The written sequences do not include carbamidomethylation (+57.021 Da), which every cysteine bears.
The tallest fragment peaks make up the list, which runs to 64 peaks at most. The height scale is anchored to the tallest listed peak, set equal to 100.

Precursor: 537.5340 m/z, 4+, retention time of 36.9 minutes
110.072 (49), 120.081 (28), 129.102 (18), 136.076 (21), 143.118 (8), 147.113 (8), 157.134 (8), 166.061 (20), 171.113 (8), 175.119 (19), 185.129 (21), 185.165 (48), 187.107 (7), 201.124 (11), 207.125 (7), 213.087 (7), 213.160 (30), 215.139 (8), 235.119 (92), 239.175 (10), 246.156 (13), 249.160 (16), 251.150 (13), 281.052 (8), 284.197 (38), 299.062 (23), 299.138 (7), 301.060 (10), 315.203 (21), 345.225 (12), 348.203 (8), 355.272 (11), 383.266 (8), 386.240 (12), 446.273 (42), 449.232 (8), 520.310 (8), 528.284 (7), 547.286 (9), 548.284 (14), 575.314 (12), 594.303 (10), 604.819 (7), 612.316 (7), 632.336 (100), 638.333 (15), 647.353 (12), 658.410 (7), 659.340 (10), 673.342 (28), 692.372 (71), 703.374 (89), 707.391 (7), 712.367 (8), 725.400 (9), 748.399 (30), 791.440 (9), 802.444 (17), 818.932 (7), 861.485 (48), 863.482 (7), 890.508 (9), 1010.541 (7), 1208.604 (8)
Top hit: PHLYTLFHQAHVAGETVAR 99%
PTMs: none
Mass error: -0.1 ppm
Bonds covered: 16 of 18
From protein: Lysosomal alpha-glucosidase (GAA, P10253)
Residues: 707-725
Peak labels: y1 175.119, y2 246.156, y3 345.225, y4 446.273, y5 575.314, y6 632.336, y7 703.374, y8 802.444, y10 1010.541, y12²⁺ 638.333, y15²⁺ 818.932, b2 235.119, b3 348.203, b5 612.316, b6 725.400, b10²⁺ 604.819, b11²⁺ 673.342, b11³⁺ 449.232, b5-H2O 594.303, b6-H2O 707.391, a2 207.125, internal VA-CO 143.118, internal VA 171.113, internal TV 201.124, internal TL 215.139, internal HL 251.150, H immonium 110.072, F immonium 120.081, Y immonium 136.076

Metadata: The sample is from Homo sapiens. Fragmentation = HCD.